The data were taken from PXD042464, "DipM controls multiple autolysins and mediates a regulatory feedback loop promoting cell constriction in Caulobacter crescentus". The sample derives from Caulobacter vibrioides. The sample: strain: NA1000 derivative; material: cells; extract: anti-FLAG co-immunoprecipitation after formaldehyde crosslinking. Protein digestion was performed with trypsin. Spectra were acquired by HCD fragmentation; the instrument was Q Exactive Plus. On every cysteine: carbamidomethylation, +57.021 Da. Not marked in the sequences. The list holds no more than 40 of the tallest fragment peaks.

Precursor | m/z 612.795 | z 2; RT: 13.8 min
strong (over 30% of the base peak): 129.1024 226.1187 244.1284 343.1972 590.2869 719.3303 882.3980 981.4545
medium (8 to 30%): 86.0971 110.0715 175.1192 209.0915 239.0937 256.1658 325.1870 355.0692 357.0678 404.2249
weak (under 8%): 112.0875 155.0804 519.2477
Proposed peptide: DKVM[Oxidation]M[Oxidation]GAERR
Confidence: 90%
Other possibilities: none
PTMs: oxidation on M4 and oxidation on M5 | Calculated mass: 1223.5751 Da | Intensity explained: 50% | Bond coverage: 3 of 9 | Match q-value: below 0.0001 | Species: Caulobacter vibrioides | Neutral mass: 1223.575 Da | Order not fixed by the main ion series: D1-K2, M4-R9
Interpreted peaks: 175.1192 y1; 882.3980 y7; 981.4545 y8; 244.1284 b2; 343.1972 b3; 226.1187 b2-H2O; 325.1870 b3-H2O; 112.0875 imm R-NH3